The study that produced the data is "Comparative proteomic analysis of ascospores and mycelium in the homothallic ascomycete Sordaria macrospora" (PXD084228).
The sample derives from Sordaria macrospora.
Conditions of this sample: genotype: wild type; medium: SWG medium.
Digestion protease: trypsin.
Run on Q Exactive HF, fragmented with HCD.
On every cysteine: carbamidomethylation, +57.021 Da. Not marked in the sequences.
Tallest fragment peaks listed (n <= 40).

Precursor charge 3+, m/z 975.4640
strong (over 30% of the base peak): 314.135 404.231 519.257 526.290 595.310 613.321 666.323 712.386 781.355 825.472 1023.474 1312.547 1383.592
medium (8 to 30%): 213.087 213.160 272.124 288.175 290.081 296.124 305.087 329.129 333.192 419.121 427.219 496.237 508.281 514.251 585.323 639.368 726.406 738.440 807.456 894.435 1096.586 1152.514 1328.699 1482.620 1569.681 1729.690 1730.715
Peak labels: {"y11": 1383.592, "y10": 1312.547, "y6": 781.355, "b6": 613.321, "int. PDTLV": 526.290, "y5": 666.323, "b7": 712.386, "y8": 1023.474, "int. PDT": 314.135, "b8": 825.472, "y3": 404.231, "b6-H2O": 595.310, "y4": 519.257, "y7": 894.435, "int. PDT-H2O": 296.124, "y9": 1152.514, "y14": 1729.690, "int. PDTL": 427.219, "int. CEE": 419.121, "int. PD": 213.087, "int. PDTLVI": 639.368, "y13": 1569.681, "y2": 333.192, "int. VDG": 272.124, "a6": 585.323, "int. LV": 213.160, "b11": 1096.586, "int. CE": 290.081, "b8-H2O": 807.456}
Likeliest peptide: VSPDTLVIVDGVCSVACEEIDFDAWK
ID confidence: 0.99
Explained intensity: 85% | Organism: Sordaria macrospora | Order taken from the database: V1-L6, V9-G11, S14-V15, W25-K26